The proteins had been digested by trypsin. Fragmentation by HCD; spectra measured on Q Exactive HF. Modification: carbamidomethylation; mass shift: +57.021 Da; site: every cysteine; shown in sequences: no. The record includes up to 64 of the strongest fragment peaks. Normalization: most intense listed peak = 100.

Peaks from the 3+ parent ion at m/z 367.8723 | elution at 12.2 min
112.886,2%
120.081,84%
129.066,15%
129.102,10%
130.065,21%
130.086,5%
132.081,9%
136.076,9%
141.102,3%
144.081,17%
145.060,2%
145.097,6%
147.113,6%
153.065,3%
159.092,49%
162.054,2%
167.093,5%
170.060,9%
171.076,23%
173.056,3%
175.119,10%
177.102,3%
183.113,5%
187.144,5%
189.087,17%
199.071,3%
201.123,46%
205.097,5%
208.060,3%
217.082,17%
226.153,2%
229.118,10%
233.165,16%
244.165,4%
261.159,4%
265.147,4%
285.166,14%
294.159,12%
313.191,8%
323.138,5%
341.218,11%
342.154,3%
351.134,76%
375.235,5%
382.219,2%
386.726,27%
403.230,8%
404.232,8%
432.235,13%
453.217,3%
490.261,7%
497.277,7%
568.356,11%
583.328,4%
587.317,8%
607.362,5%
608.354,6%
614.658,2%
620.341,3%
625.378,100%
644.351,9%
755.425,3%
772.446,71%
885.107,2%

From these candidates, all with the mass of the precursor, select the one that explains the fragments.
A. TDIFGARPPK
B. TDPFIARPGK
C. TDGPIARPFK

A (TDIFGARPPK). Count the b and y ions that match: 9 for A, 2 for B and 2 for C.

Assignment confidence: 99%
What each peak is: 625.378 (y6), 120.081 (imm. F), 772.446 (y7), 201.123 (internal DI-CO), 386.726 (y7++), 217.082 (b2), 189.087 (a2), 233.165 (internal IF-CO), 129.066 (internal GA), 285.166 (internal GAR), 432.235 (internal FGAR), 341.218 (y3), 568.356 (y5), 229.118 (internal DI), 129.102 (y1-H2O), 313.191 (y6++), 608.354 (y6-NH3), 147.113 (y1), 130.086 (y1-NH3), 205.097 (internal FG), 261.159 (internal IF), 244.165 (y2), 177.102 (internal FG-CO), 755.425 (y7-NH3), 199.071 (b2-H2O), 226.153 (y2-H2O), 382.219 (internal GARP)